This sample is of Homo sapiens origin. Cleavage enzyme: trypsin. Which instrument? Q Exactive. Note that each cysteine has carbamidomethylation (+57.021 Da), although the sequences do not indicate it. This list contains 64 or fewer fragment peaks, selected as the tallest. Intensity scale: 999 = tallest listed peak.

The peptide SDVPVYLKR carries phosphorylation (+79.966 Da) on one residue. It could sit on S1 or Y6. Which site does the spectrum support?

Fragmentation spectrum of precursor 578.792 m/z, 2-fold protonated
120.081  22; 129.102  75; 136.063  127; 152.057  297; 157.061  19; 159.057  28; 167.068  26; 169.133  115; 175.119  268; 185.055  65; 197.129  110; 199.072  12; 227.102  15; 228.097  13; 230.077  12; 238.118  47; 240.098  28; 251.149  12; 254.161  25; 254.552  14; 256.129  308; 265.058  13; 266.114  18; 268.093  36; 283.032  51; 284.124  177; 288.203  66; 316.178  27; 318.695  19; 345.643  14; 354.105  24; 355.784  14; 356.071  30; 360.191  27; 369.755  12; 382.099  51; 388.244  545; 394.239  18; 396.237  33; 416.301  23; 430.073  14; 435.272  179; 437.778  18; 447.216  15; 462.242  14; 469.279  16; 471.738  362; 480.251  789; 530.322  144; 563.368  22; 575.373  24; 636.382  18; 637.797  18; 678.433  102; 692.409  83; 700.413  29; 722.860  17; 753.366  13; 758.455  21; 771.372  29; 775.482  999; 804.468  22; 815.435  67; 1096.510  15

S1 bears the modification, and the peptide is S(ph)DVPVYLKR. The modification must be on S1, not on Y6, to fit y6++ at 388.244, y5+ at 678.433 and y6+ at 775.482.

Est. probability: 98%
Marked peaks:
m/z 169.13: int(VP-CO)
m/z 175.12: y1+
m/z 185.06: b2-H3PO4+
m/z 197.13: int(VP)
m/z 283.03: b2+
m/z 284.12: b3-H3PO4+
m/z 354.11: a3+
m/z 360.19: int(PVY)
m/z 382.10: b3+
m/z 388.24: y6++
m/z 416.30: y3+
m/z 437.78: y7++
m/z 480.25: b5-H3PO4+
m/z 678.43: y5+
m/z 758.46: y6-NH3+
m/z 775.48: y6+